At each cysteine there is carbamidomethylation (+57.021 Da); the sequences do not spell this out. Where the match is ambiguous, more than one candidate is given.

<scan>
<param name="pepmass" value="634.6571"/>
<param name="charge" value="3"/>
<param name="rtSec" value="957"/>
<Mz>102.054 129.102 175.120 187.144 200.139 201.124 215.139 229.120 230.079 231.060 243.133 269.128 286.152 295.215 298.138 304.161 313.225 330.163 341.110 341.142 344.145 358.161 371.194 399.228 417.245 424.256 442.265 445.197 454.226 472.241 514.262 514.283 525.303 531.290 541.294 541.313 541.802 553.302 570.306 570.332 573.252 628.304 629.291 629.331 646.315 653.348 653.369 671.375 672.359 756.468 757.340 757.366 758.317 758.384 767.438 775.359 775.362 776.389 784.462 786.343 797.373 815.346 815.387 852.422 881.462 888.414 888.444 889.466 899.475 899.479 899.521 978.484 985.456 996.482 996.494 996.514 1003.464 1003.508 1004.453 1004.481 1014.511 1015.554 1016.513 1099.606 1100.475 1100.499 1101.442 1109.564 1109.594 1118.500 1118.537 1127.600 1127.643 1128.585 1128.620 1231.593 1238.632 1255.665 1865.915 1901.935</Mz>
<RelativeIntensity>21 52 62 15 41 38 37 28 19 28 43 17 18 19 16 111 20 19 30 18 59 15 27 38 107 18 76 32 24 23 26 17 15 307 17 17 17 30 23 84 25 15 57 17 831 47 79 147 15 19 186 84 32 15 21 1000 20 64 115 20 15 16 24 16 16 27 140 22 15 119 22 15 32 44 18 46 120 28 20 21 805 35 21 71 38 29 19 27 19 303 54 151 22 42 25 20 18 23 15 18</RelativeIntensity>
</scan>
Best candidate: AKLEQTLDDLEDNLER
Confidence in the match: confident
Not ruled out: none close
Mods: none | Precursor error: +6.1 ppm | Bond coverage: 14 of 15 | Observed mass: 1900.949 Da | Residues whose order the peaks leave open: A1-K2
Assigned peaks: immonium E 102.05, y1+ 175.12, int(TL-CO) 187.14, b2+ 200.14, int(LD-CO) 201.12, int(TL) 215.14, int(LD) 229.12, int(DN) 230.08, int(DD) 231.06, int(LE) 243.13, y2-H2O+ 286.15, b3-H2O+ 295.22, y2+ 304.16, b3+ 313.23, int(LDD) 344.15, int(DLE) 358.16, int(LEQ) 371.19, y3-H2O+ 399.23, y3+ 417.25, b4-H2O+ 424.26, b4+ 442.27, int(TLDD) 445.20, int(LEQT) 472.24, y4-NH3+ 514.26, y4+ 531.29, b5-NH3+ 553.30, b5+ 570.33, y5-H2O+ 628.30, y5-NH3+ 629.29, y5+ 646.32, b6-H2O+ 653.37, b6+ 671.38, a7+ 756.47, y6-H2O+ 757.34, y6-NH3+ 758.32, b7-NH3+ 767.44, y6+ 775.36, b7+ 784.46, b8-H2O+ 881.46, y7+ 888.44, b8+ 899.48, y8-H2O+ 985.46, b9-H2O+ 996.49, y8+ 1003.46, b9+ 1014.51, a10+ 1099.61, y9-H2O+ 1100.48, b10-H2O+ 1109.59, y9+ 1118.50, b10+ 1127.60, y10+ 1231.59, b11-H2O+ 1238.63

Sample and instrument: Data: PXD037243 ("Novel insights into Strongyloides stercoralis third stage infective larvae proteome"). The origin of the sample is Strongyloides stercoralis. Conditions of this sample: material: infective third-stage larvae (iL3); time: 3 days agar plate culture; extract: RapiGest SF in TEAB lysate, tryptic digest. Digestion of the proteins employed trypsin. Note that the instrument was TripleTOF 5600.